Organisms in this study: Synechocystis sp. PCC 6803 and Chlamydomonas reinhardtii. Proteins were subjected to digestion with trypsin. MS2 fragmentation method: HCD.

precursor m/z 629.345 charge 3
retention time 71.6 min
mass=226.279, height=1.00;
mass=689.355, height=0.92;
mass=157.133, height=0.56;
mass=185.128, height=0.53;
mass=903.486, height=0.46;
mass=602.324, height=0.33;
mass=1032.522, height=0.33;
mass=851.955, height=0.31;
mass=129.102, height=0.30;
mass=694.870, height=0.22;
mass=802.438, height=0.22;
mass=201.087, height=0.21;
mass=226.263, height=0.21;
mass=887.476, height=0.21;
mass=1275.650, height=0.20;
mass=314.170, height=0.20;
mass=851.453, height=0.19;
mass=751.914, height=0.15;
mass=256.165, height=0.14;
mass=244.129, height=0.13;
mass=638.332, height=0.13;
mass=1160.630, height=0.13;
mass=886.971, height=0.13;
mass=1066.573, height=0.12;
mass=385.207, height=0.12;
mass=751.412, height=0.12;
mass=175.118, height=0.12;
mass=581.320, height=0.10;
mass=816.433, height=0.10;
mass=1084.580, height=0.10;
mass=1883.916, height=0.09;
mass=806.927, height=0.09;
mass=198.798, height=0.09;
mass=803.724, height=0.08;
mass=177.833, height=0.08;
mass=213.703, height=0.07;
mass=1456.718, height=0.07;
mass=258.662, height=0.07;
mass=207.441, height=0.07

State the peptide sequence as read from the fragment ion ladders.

The precursor at m/z 629.345 with charge 3+ has a neutral mass of 1885.013 Da.

For the y series, read from the C-terminus and start from water plus a proton (19.018):
y1 175.118: +156.100 = R
y(n) 602.324: +427.206 = an unassigned stretch
y(n) 689.355: +87.031 = S
y(n) 802.438: +113.083 = L/I
y(n) 903.486: +101.048 = T
y(n) 1032.522: +129.036 = E
y(n) 1160.630: +128.108 = K
y(n) 1275.650: +115.020 = D
Remainder from the last y ion to MH+: 610.37 = an unassigned stretch

For the b series, read from the N-terminus and start from a proton (1.007):
b2 185.128: +184.121 = a mass that would fit A + L/I
b3 256.165: +71.037 = A
b4 385.207: +129.042 = E
b(n) 1084.580: +699.373 = an unassigned stretch

From b 385.207, y 1275.650 and the neutral mass: 226.17 = perhaps L/I + L/I

Combined: <gap 184.121>AE<gap 226.17>DKETLS<gap 427.206>R. These steps give only the mass of each gap. Mass does not tell L from I, so L stands for either.

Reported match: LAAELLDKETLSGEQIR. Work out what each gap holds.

The gap of 184.121 is LA, calculated 184.121.
The gap of 226.17 is LL, calculated 226.168.
The gap of 427.206 is GEQI, calculated 427.207.
Peptide mass: 1885.016 Da (calculated).

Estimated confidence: 99%
Peak labels:
175.12 y1
602.32 y5
689.36 y6
802.44 y7
903.49 y8
1032.52 y9
1160.63 y10
1275.65 y11
638.33 y11(2+)
694.87 y12(2+)
751.41 y13(2+)
851.45 y15(2+)
886.97 y16(2+)
185.13 b2
256.17 b3
385.21 b4
1084.58 b10
806.93 y14-18(2+)
1066.57 b10-18
157.13 a2
201.09 int. AE
244.13 int. DK
314.17 int. AEL
751.91 y13(2+) 13C
851.96 y15(2+) 13C
887.48 y16(2+) 13C